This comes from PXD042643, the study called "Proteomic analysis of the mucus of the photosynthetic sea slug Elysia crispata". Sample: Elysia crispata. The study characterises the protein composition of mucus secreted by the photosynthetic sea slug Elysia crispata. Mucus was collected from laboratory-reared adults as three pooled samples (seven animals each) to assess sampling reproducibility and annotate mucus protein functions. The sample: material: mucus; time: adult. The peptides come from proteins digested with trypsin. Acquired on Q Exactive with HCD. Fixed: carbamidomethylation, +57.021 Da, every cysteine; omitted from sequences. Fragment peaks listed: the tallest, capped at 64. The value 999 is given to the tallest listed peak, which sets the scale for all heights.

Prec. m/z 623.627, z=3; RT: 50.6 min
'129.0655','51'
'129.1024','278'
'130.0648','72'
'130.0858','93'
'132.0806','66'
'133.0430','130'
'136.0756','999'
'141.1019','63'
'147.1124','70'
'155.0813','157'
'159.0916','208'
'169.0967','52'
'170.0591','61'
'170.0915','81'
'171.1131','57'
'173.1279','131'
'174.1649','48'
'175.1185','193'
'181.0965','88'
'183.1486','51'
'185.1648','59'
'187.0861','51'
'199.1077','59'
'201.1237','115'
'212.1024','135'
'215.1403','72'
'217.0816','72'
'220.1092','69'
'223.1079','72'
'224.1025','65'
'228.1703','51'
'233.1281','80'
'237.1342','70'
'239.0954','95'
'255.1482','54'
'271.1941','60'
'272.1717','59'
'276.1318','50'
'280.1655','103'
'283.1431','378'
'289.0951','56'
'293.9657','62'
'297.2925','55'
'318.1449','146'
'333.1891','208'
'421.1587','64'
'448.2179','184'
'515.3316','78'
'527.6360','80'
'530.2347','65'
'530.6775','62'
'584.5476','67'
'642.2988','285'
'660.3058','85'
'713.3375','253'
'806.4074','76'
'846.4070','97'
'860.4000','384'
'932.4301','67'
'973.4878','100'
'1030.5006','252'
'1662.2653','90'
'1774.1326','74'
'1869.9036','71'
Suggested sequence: FYGPGGPYGLFAGHDASR
Match probability: 90%
Next best: none found
PTMs: none
Explained intensity: 49%
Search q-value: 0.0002
Protein's organism: Elysia crispata
Neutral mass: 1867.859 Da
Assigned peaks: y1 +R 175.1185; y3 +AS 333.1891; y4 +D 448.2179; y6 +GH 642.2988; y7 +A 713.3375; y8 +F 860.4000; y9 +L 973.4878; y10 +G 1030.5006; a2 283.1431; int. AG 129.0655; int. GP 155.0813; int. GL 171.1131; int. GPG 212.1024; int. YGP 318.1449; imm. Y 136.0756